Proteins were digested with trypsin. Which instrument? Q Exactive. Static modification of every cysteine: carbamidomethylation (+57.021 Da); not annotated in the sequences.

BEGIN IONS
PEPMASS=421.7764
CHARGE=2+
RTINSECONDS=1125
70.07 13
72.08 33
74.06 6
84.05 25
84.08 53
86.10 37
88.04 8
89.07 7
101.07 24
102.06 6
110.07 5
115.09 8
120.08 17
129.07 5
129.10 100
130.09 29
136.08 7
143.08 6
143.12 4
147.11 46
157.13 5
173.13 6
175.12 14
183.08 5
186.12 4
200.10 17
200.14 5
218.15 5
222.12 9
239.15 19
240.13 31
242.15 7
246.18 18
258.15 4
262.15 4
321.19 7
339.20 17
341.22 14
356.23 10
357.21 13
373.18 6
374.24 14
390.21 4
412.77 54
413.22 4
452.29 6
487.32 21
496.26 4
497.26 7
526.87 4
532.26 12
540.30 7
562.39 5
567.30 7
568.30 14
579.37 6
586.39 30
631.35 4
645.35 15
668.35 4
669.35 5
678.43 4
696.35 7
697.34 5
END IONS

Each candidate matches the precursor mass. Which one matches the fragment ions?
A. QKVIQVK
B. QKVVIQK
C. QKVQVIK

A - QKVIQVK. Ion matches (b and y): 6 for A, 4 for B and 4 for C.

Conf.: 98%
Identified fragments: 72.08: Imm-V, 84.05: Imm-Q-17, 84.08: Imm-K-17, 86.10: Imm-L/I, 101.07: a1, 129.10: y1-18, 130.09: y1-17, 147.11: y1, 239.15: b2-18, 240.13: b2-17, 242.15: internal-IQ, 246.18: y2, 339.20: b3-17, 341.22: internal-VIQ, 356.23: b3, 357.21: y3-17, 374.24: y3, 412.77: precursor-18^2, 452.29: b4-17, 487.32: y4, 586.39: y5, 678.43: b6-18